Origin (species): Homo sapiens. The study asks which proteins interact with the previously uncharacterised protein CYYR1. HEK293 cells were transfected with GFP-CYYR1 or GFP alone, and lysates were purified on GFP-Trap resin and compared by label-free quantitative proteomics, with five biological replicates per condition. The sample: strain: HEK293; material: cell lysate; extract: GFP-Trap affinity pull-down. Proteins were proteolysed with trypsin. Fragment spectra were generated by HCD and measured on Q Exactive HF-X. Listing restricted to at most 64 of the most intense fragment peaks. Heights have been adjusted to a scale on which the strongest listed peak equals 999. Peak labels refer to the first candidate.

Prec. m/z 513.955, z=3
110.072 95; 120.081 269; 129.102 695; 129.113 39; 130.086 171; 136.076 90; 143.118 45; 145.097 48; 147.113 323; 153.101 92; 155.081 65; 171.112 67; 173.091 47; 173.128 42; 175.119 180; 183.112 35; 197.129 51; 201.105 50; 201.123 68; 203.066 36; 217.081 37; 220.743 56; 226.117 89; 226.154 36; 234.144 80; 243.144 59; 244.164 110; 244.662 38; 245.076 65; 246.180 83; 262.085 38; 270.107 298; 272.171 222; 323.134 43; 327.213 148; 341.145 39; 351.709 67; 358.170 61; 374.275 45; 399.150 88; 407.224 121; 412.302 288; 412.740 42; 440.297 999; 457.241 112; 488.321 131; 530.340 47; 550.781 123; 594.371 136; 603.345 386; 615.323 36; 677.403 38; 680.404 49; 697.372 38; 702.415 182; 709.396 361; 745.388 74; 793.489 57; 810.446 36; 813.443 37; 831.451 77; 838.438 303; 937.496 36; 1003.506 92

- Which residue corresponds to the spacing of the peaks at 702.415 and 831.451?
  The step is 129.036; glutamate (E) has residue mass 129.043 and matches it.

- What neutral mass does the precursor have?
  Multiplying (m/z − 1.00728) by 3 gives a neutral mass of 1538.843 Da.

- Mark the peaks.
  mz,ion
440.297,b4
129.102,y1-H2O
603.345,y5
709.396,b7
147.113,y1
838.438,b8
270.107,internal PGD
412.302,a4
702.415,y6
130.086,y1-NH3
327.213,b3
594.371,b6
488.321,y4
550.781,y10^2+
407.224,y7-H2O^2+
457.241,internal VDNK
1003.506,y9
399.150,internal PGDE
246.180,y2
831.451,y7
351.709,y6^2+
171.112,internal LG
245.076,internal DE
155.081,internal PG
358.170,internal DNK
243.144,internal NK
143.118,internal LG-CO
374.275,y3
129.113,a1
244.662,y4^2+
697.372,b13^2+
217.081,internal DE-CO
813.443,y7-H2O
810.446,a8

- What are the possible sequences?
  1) RLGLPGDEVDNKVK [0.99]

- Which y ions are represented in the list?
  y1, y2, y3, y4, y5, y6, y7, y9 and y10.

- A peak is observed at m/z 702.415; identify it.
  The ion at m/z 702.415 is y6, corresponding to the last 6 residues (VDNKVK), charge 1+.

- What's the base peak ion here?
  The ion b4 accounts for m/z 440.297: the first 4 residues (RLGL), charge 1+.